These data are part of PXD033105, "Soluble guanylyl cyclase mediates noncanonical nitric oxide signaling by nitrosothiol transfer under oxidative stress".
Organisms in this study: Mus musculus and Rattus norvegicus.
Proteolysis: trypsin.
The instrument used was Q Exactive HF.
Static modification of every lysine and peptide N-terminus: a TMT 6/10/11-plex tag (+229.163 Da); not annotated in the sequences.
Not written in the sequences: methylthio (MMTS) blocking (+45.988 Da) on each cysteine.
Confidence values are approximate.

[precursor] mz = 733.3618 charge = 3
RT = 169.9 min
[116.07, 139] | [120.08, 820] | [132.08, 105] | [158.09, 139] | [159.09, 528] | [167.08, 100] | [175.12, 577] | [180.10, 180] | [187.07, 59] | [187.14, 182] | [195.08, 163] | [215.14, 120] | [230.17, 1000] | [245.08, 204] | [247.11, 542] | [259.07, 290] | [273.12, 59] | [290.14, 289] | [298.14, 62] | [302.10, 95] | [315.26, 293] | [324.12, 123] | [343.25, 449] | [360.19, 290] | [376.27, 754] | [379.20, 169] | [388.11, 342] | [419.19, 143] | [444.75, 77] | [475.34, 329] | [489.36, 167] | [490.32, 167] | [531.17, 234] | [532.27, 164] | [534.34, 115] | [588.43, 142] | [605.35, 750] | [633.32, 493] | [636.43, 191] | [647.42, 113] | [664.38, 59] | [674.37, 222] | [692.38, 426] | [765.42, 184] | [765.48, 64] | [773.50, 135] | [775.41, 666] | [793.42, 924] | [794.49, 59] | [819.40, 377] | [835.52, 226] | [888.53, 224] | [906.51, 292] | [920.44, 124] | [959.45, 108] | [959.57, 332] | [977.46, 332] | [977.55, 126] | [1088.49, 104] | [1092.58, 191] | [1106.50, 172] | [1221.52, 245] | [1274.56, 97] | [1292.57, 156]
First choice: LFDSTIADEGTWTLEDR (very high, 99%)
Formula: C94[13C]4H149N22[15N]O34 | Monoisotopic mass: 2197.0742 Da | Bonds covered: 16 of 16
Matched peaks:
120.08,imm(F)
158.09,y1-NH3
159.09,imm(W)
175.12,y1
187.07,int AD
187.14,int TI-CO
215.14,int TI
230.17,whole tag
245.08,int DE
273.12,y2-NH3
290.14,y2
302.10,int DEG
315.26,a1
343.25,b1
419.19,y3
490.32,b2
532.27,y4
605.35,b3
633.32,y5
664.38,a4
674.37,b4-H2O
692.38,b4
765.42,a5
775.41,b5-H2O
793.42,b5
819.40,y6
906.51,b6
920.44,y7
959.45,y8-H2O
977.46,y8
977.55,b7
1088.49,y9-H2O
1092.58,b8
1106.50,y9
1221.52,y10
1274.56,y11-H2O
1292.57,y11